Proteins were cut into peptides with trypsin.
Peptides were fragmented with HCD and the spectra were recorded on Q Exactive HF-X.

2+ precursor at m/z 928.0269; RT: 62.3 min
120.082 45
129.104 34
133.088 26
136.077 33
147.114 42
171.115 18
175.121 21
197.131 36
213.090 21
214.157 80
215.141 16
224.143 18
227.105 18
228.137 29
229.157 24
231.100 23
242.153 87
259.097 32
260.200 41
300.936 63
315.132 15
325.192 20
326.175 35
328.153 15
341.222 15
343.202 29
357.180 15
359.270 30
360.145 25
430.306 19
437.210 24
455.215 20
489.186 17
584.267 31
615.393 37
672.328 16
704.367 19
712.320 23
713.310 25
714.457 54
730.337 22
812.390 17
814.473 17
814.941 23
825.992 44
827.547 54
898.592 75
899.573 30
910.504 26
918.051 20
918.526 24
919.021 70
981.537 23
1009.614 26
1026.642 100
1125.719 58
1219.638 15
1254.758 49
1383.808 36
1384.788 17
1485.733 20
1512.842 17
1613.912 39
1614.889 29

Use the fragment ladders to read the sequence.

The precursor has m/z 928.0269 and charge 2+, which gives a neutral mass of 1854.039 Da.

The y series is read from the C-terminus and starts from water plus a proton (19.018):
y1 147.114: +128.096 = K
y2 260.200: +113.086 = L/I
y3 359.270: +99.070 = V
y4 430.306: +71.036 = A
y6 615.393: +185.087 = a gap, perhaps A + N, or G + Q
y7 714.457: +99.064 = V
y8 827.547: +113.090 = L/I
y9 898.592: +71.045 = A
y10 1026.642: +128.050 = Q
y11 1125.719: +99.077 = V
y12 1254.758: +129.039 = E
y13 1383.808: +129.050 = E
y14 1512.842: +129.034 = E
End of the y ladder to MH+: 342.20 = a gap, not read here

For the b series, read from the N-terminus and start from a proton (1.007):
b2 242.153: +241.146 = a gap, perhaps L/I + Q
b3 343.202: +101.049 = T
b 730.337: +387.135 = a gap, not read here

These singly charged ions give only part of the sequence: <241.146>TEEEVQALV<185.087>AVLK. I and L are not distinguished.

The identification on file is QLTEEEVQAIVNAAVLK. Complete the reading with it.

241.146 = QL (calculated 241.143)
185.087 = NA (calculated 185.080)
Whole peptide: calculated 1854.010 Da, measured 1854.039.

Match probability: 0.99
Interpreted peaks:
y10: 1026.64
b2: 242.15
a2: 214.16
y9: 898.59
parent-H2O++: 919.02
y11: 1125.72
y8: 827.55
y7: 714.46
y12: 1254.76
y1: 147.11
y2: 260.20
y15: 1613.91
y6: 615.39
y13: 1383.81
internal LT-H2O: 197.13
b3-NH3: 326.18
y1-H2O: 129.10
internal EE: 259.10
b5-NH3: 584.27
y3: 359.27
internal VQ: 228.14
b3: 343.20
y10-NH3: 1009.61
internal TEE: 360.15
b6-NH3: 713.31
b6-H2O: 712.32
internal TE: 231.10
b6: 730.34
internal TE-H2O: 213.09
b3-H2O: 325.19
b4-NH3: 455.22
y4: 430.31
internal AV: 171.12
b2-H2O: 224.14
internal TEEE: 489.19
y14: 1512.84
internal LT: 215.14
internal EVQ: 357.18